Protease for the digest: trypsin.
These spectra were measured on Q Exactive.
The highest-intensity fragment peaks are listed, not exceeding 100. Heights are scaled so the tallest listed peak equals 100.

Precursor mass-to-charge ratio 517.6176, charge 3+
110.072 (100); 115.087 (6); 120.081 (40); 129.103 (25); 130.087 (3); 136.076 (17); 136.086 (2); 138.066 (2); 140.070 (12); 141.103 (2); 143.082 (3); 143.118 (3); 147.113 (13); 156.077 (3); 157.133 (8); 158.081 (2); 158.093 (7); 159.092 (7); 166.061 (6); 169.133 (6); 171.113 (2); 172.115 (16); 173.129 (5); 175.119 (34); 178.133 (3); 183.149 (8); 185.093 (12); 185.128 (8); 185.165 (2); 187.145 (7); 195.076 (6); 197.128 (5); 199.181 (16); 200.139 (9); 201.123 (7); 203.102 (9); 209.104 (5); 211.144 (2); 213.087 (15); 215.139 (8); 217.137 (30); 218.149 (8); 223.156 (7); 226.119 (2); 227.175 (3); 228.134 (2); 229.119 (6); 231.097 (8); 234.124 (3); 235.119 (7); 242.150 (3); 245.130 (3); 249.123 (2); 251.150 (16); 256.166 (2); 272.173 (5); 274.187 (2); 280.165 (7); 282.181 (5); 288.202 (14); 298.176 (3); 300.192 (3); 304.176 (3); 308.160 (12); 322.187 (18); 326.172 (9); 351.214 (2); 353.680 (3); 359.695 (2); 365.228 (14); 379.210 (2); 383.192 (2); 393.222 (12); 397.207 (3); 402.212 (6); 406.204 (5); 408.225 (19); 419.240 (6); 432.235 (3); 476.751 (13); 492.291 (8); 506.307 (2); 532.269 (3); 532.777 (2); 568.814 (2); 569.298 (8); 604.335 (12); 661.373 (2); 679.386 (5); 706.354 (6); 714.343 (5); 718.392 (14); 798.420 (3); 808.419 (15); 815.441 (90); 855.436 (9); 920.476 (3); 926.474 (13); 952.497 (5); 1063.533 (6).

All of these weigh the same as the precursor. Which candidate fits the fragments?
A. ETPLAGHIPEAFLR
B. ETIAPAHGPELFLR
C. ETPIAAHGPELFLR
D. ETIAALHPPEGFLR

Chosen: D (ETIAALHPPEGFLR). Matched b and y fragment ions: 7 for A, 5 for B, 3 for C and 12 for D.

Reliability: very strong
Annotated peaks:
110.072  immonium H
115.087  int. AA-CO
120.081  immonium F
143.082  int. AA
157.133  int. IA-CO
158.093  y1-NH3
175.119  y1
185.128  int. IA
187.145  int. TI-CO
197.128  int. TI-H2O
203.102  a2
213.087  b2-H2O
215.139  int. TI
223.156  int. LH-CO
231.097  b2
235.119  int. HP
251.150  int. LH
256.166  int. IAA
288.202  y2
322.187  int. ALH
326.172  b3-H2O
359.695  y6^2
393.222  int. AALH
397.207  b4-H2O
408.225  y7^2
419.240  int. ALHP
476.751  y8^2
492.291  y4
568.814  y10^2
604.335  y11^2
718.392  y6
798.420  y7-NH3
815.441  y7
952.497  y8